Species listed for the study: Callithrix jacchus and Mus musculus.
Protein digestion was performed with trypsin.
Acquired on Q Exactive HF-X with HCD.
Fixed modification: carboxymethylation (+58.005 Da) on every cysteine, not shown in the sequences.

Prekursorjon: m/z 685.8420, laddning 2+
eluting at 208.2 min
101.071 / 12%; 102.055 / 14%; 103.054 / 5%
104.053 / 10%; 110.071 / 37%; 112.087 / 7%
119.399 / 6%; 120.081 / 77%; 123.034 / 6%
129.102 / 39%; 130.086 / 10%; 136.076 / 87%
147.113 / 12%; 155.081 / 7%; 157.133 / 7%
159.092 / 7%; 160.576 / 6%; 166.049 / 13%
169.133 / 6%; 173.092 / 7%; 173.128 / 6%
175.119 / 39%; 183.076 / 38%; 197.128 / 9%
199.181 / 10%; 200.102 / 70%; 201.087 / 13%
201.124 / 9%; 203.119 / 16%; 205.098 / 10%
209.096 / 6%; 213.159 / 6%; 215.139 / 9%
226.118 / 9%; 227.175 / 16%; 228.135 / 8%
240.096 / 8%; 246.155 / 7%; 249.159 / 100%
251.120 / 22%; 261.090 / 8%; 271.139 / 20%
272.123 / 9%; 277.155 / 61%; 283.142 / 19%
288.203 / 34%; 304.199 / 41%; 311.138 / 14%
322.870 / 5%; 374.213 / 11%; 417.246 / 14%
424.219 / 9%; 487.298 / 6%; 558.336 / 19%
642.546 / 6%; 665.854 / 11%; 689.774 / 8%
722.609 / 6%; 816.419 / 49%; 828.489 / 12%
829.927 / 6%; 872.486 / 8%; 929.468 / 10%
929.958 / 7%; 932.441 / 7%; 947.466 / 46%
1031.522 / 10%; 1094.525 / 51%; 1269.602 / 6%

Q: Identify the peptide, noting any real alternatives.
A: IYFMEEALQAR - secure

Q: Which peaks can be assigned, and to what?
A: [(101.071, "immonium Q"), (102.055, "immonium E"), (104.053, "immonium M"), (112.087, "immonium R-NH3"), (120.081, "immonium F"), (136.076, "immonium Y"), (173.092, "internal EA-CO"), (175.119, "y1"), (183.076, "internal EA-H2O"), (200.102, "internal QA"), (201.087, "internal EA"), (246.155, "y2"), (249.159, "a2"), (261.090, "internal ME"), (277.155, "b2"), (283.142, "internal YF-CO"), (311.138, "internal YF"), (374.213, "y3"), (424.219, "b3"), (487.298, "y4"), (558.336, "y5"), (816.419, "y7"), (947.466, "y8"), (1094.525, "y9")]

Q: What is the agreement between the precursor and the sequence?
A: The deviation from the calculated m/z of 685.8423 is -0.4 ppm.

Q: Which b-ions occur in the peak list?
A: b2 and b3.